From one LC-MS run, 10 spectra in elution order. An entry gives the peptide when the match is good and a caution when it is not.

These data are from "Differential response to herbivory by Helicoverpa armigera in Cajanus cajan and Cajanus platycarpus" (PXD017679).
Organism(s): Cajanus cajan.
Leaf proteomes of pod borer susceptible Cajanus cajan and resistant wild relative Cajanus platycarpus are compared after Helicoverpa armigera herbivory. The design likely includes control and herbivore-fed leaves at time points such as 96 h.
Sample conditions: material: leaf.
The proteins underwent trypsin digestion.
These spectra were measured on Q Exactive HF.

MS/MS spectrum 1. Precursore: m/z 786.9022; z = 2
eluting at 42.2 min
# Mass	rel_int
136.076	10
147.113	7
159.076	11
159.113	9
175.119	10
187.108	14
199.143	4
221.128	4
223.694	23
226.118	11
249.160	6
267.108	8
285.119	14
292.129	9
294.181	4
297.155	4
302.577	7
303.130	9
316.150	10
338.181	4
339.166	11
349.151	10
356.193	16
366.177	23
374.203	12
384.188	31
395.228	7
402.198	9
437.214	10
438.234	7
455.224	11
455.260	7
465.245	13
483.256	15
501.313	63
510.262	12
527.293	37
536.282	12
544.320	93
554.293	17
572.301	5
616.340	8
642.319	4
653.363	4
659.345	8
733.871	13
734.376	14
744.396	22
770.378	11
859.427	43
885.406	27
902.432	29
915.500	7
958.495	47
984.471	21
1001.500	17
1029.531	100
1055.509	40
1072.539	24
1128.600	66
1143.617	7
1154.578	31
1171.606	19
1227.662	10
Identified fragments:
- 544.320: y4+
- 1055.509: y9-NH3+
- 527.293: y4-NH3+
- 384.188: b5-H2O+
- 1154.578: y10-NH3+
- 902.432: y7+
- 885.406: y7-NH3+
- 1072.539: y9+
- 984.471: y8-NH3+
- 1171.606: y10+
- 554.293: b7-H2O+
- 1001.500: y8+
- 483.256: b6-H2O+
- 285.119: b4-H2O+
- 187.108: int. SV
- 374.203: a5+
- 770.378: y6-NH3+
- 159.076: b2+
- 175.119: y1+
- 402.198: b5+
- 159.113: int. SV-CO
- 303.130: b4+
- 659.345: y5+
- 572.301: b7+
- 642.319: y5-NH3+
- 199.143: int. VV
- 653.363: b8-H2O+
Suggested sequence: GTGSVVAVDQDPK(carb)TR - 0.90
Intensity explained: 45% | Backbone bonds with an ion: 9 of 14 | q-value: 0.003

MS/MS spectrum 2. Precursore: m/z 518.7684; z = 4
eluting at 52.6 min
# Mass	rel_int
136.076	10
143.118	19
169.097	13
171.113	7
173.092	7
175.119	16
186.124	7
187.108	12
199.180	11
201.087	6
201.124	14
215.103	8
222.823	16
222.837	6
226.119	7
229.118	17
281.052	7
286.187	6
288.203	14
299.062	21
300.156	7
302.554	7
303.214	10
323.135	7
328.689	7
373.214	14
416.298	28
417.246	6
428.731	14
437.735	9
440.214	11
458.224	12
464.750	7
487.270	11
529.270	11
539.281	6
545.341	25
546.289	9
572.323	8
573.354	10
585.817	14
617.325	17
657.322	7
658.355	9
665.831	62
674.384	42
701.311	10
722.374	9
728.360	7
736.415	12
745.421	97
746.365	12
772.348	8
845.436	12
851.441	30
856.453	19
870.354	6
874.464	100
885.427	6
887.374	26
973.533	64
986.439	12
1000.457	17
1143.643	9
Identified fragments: none made
Suggested sequence: none found

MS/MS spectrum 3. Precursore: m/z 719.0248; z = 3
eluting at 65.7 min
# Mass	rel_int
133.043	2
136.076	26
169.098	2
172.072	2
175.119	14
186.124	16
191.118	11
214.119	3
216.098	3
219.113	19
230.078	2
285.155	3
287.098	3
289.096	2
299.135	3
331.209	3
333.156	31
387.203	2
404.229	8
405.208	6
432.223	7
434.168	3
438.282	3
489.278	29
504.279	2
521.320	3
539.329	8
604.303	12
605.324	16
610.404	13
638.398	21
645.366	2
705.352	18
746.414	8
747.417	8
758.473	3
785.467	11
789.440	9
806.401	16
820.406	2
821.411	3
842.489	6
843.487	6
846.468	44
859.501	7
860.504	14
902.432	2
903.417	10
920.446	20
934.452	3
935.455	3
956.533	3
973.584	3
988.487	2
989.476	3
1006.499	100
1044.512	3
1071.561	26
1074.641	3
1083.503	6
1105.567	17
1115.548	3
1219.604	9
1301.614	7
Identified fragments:
- 489.278: y5+
- 136.076: Y immonium
- 1071.561: b10+
- 638.398: b6+
- 920.446: y9+
- 705.352: y7+
- 806.401: y8+
- 175.119: y1+
- 610.404: a6+
- 604.303: y6+
- 785.467: b7+
- 903.417: y9-NH3+
- 539.329: b5+
- 843.487: b8+ iso1
- 842.489: b8+
- 1083.503: y10+
- 287.098: int. GND
- 521.320: b5-H2O+
- 438.282: b4+
- 434.168: int. FGND
- 956.533: b9+
- 216.098: int. GTG
- 331.209: y3+
- 902.432: y9-H2O+
Suggested sequence: RPALTVFGNDYNTTDGTGVR via the M+1 peak - 0.99
Intensity explained: 40% | Backbone bonds with an ion: 14 of 19 | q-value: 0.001

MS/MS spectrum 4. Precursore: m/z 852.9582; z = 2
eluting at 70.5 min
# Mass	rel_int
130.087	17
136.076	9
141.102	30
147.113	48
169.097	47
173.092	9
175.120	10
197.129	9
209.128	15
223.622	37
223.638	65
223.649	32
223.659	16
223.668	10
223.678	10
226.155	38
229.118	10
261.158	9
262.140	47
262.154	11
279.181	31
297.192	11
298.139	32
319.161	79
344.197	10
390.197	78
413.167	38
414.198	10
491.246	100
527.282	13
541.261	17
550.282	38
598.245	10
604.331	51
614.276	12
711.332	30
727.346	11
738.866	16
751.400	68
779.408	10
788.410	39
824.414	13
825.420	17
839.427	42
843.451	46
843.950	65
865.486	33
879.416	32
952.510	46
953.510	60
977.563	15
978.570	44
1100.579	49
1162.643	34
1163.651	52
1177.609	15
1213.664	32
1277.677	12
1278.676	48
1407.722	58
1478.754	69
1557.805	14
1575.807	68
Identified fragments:
- 491.246: y5+
- 319.161: y3+
- 390.197: y4+
- 751.400: y7+
- 953.510: b9+ iso1
- 1163.651: y11+ iso1
- 604.331: y6+
- 1278.676: y12+ iso1
- 147.113: y1+
- 262.140: y2+
- 169.097: int. PA
- 952.510: b9+
- 978.570: y9+ iso1
- 839.427: b8+
- 226.155: b2+
- 413.167: int. PAED
- 1162.643: y11+
- 298.139: int. PAE
- 279.181: b3-H2O+
- 141.102: int. PA-CO
- 130.087: y1-NH3+
- 541.261: b5+
- 209.128: b2-NH3+
- 977.563: y9+
- 1277.677: y12+
- 297.192: b3+
- 414.198: int. DGQL
- 598.245: int. PAEDGQ
- 261.158: int. IF
- 173.092: int. TA
Suggested sequence: KPAEDGQLIFLTAGDK via the M+2 peak - 0.99
Intensity explained: 56% | Backbone bonds with an ion: 13 of 15 | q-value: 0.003

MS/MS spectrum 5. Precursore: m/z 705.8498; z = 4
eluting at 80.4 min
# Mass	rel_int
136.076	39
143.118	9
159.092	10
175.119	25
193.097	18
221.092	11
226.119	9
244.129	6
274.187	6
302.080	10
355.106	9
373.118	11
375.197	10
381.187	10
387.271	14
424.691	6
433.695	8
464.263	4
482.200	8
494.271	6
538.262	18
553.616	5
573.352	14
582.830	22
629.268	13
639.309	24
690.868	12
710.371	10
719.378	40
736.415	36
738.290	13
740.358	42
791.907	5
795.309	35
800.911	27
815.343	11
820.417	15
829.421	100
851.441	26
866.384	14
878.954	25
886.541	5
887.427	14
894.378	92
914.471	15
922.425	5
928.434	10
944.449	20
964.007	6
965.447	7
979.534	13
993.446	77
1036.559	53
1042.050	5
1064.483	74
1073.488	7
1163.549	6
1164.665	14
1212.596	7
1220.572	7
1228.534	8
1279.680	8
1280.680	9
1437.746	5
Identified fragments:
- 829.421: y14++
- 894.378: b9+
- 993.446: b10+
- 1064.483: b11+
- 1036.559: y8+
- 719.378: y12++
- 136.076: Y immonium
- 736.415: y5+
- 795.309: b8+
- 800.911: y13++
- 851.441: y6+
- 175.119: y1+
- 878.954: y15++
- 582.830: y9++
- 193.097: int. GY-CO
- 914.471: y16++
- 820.417: y14-H2O++
- 866.384: a9+
- 573.352: y4+
- 387.271: y3+
- 738.290: b7+
- 979.534: y7+
- 690.868: y11++
- 373.118: b4+
- 221.092: int. GY
- 302.080: b3+
- 159.092: W immonium
- 710.371: y12-H2O++
- 355.106: b4-H2O+
- 1280.680: y10+ iso1
- 1279.680: y10+
- 965.447: a10+
- 1220.572: b13+
- 964.007: y17++
- 274.187: y2+
- 244.129: int. DK
- 1163.549: b12+
- 1042.050: y19++
- 791.907: y13-H2O++
- 1437.746: y12+
Suggested sequence: C(pyrocam)GTALDHGVVAVGYGTDKGKDYWIVR - 0.70

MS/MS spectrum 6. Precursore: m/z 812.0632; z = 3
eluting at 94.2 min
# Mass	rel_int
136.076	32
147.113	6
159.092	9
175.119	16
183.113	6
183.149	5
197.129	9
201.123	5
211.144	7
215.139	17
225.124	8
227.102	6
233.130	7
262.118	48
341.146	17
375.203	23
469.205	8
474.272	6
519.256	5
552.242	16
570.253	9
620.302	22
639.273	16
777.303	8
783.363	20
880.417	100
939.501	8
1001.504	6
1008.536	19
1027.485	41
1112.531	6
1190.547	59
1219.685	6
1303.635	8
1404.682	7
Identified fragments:
- 880.417: y7+
- 1190.547: y9+
- 262.118: b2+
- 1027.485: y8+
- 136.076: Y immonium
- 375.203: b3+
- 620.302: y5+
- 783.363: y6+
- 341.146: int. PGAD
- 215.139: int. TI
- 175.119: y1+
- 197.129: int. TI-H2O
- 570.253: int. PGADQT
- 469.205: int. PGADQ
- 1303.635: y10+
- 1404.682: y11+
- 474.272: b4+
- 1112.531: b11-H2O+
- 519.256: y4+
Suggested sequence: FNIVSPGADQTIYFPYTETNR via the M+1 peak - 0.99
Intensity explained: 77% | Backbone bonds with an ion: 12 of 20 | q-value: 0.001

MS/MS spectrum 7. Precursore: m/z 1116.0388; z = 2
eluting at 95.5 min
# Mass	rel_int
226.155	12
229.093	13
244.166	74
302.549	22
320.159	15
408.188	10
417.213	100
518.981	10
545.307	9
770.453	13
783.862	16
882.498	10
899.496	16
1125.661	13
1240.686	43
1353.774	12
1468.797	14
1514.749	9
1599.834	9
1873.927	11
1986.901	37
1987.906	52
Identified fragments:
- 244.166: y2+
- 1987.906: b18+ iso1
- 1240.686: y11+
- 1986.901: b18+
- 899.496: y8+
- 1468.797: y13+
- 1125.661: y10+
- 770.453: y7+
- 229.093: b2+
- 226.155: y2-H2O+
- 1353.774: y12+
- 1599.834: y14+
Suggested sequence: NNEDGTMDIDLIEAAIRDPK via the M+1 peak - 0.90
Intensity explained: 59% | Backbone bonds with an ion: 9 of 19 | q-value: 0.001

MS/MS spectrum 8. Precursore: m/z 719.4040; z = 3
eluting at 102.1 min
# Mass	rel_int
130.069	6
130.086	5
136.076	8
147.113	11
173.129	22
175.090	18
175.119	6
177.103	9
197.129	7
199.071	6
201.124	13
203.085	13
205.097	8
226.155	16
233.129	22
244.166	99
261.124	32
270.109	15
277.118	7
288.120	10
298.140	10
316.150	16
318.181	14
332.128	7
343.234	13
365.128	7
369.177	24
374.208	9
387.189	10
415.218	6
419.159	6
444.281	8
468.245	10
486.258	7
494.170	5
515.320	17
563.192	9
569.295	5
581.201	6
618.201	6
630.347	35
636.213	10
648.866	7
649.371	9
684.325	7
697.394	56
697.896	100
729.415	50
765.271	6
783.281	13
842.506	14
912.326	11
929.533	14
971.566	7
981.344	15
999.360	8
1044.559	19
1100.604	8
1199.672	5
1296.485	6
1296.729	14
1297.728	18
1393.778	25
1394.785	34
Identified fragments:
- 697.896: y13++ iso1
- 697.394: y13++
- 1394.785: y13+ iso1
- 1393.778: y13+
- 1297.728: y12+ iso1
- 318.181: b3+
- 1296.729: y12+
- 649.371: y12++ iso1
- 1100.604: y10+
- 136.076: Y immonium
- 971.566: y9+
- 648.866: y12++
- 175.119: y1+
- 1199.672: y11+
Suggested sequence: LGFAPYLPPVEEAANVALKR via the M+1 peak - 0.90
Intensity explained: 31% | Backbone bonds with an ion: 7 of 19 | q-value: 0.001

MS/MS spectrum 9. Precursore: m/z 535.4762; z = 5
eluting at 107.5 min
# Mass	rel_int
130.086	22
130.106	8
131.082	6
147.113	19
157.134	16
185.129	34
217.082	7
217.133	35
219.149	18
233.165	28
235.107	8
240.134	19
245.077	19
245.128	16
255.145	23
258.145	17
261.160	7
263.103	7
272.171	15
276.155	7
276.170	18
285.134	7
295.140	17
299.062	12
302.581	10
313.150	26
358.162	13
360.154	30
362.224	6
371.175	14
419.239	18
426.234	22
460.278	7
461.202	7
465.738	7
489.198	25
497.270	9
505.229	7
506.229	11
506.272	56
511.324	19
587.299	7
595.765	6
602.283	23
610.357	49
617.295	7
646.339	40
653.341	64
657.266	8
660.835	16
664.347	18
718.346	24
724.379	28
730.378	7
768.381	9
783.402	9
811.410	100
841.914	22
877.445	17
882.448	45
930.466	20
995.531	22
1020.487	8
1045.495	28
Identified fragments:
- 646.339: y6+
- 360.154: int. PFD
- 1045.495: y9+
- 233.165: a2+
- 489.198: int. PFDE
- 718.346: y12++
- 602.283: int. PFDEL
- 130.086: y1-NH3+
- 930.466: y8+
- 147.113: y1+
- 877.445: b7+
- 258.145: y2-H2O+
- 660.835: y11++
- 358.162: int. DEL
- 506.229: int. FDEL iso1
- 783.402: y7+
- 460.278: y4+
- 587.299: y10++
- 465.738: y8++
- 276.155: y2+
- 261.160: b2+
- 505.229: int. FDEL
Suggested sequence: LFKPFDELFVDFKDFHGEALEK via the M+2 peak - 0.99
Intensity explained: 31% | Backbone bonds with an ion: 12 of 21 | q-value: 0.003

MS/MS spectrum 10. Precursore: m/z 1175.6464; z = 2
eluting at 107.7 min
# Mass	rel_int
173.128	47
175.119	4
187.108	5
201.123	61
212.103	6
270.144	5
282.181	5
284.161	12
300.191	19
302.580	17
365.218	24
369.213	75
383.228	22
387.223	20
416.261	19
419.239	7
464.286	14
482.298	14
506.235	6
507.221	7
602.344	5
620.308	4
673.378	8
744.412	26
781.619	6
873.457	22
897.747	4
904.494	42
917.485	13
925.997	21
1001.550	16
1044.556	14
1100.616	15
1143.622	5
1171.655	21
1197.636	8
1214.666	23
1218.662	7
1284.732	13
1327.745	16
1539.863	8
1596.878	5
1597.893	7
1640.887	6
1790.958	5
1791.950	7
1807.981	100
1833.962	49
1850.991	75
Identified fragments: none made
Suggested sequence: unassigned